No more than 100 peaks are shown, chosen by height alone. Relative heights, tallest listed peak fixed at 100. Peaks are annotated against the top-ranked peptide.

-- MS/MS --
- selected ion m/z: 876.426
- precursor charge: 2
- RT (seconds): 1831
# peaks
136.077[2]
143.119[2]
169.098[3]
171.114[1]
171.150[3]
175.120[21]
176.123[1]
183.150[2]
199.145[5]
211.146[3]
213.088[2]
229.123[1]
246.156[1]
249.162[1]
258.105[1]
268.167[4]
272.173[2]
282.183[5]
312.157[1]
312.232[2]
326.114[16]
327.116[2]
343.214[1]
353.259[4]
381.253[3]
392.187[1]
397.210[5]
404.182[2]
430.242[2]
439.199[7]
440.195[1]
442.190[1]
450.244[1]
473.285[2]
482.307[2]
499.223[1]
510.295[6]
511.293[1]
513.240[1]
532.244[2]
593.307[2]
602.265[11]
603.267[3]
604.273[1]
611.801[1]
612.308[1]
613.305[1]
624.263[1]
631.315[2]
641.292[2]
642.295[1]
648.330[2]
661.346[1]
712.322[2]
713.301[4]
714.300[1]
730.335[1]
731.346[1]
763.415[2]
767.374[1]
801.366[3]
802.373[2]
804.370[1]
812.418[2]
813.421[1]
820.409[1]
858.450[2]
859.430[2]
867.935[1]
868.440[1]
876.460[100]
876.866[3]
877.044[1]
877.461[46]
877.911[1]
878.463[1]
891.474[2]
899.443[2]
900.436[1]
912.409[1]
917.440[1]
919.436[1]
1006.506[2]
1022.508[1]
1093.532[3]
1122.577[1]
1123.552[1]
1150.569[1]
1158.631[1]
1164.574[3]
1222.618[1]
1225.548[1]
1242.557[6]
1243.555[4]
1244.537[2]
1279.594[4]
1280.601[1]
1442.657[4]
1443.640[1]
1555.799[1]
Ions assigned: 175.120 -> y(1); 326.114 -> y(2); 602.265 -> y(4); 439.199 -> y(3); 1242.557 -> y(10); 510.295 -> b(5); 397.210 -> int(PAVE); 282.183 -> b(3); 268.167 -> int(PAV); 1243.555 -> y(10) iso1; 713.301 -> y(5)-NH3; 353.259 -> a(4); 169.098 -> int(PA); 211.146 -> b(2); 381.253 -> b(4); 603.267 -> y(4) iso1; 801.366 -> y(6); 136.077 -> imm Y; 641.292 -> int(PTDQAQ); 183.150 -> a(2); 327.116 -> y(2) iso1; 143.119 -> int(AV-CO); 802.373 -> y(6) iso1; 176.123 -> y(1) iso1; 171.114 -> int(AV); 714.300 -> y(5)-NH3 iso1; 604.273 -> y(4) iso2; 1022.508 -> b(10); 642.295 -> int(PTDQAQ) iso1; 1150.569 -> b(11)
Candidate peptides:
  LPAVEPTDQAQYLC(triox)R, 90%
Cleavages seen: 10 of 14
Source protein: Basement membrane-specific heparan sulfate proteoglycan core protein (HSPG2, P98160)
Residues: 1920-1934
Measured neutral mass: 1750.837 Da

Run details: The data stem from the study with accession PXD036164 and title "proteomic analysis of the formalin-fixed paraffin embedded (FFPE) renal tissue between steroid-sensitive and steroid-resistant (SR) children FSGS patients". The sample was sourced from Homo sapiens. Experimental condition: material: kidney biopsy, formalin-fixed paraffin-embedded; clinical group: focal segmental glomerulosclerosis (children). The peptides come from proteins digested with trypsin. Data were collected with HCD fragmentation on Q Exactive HF.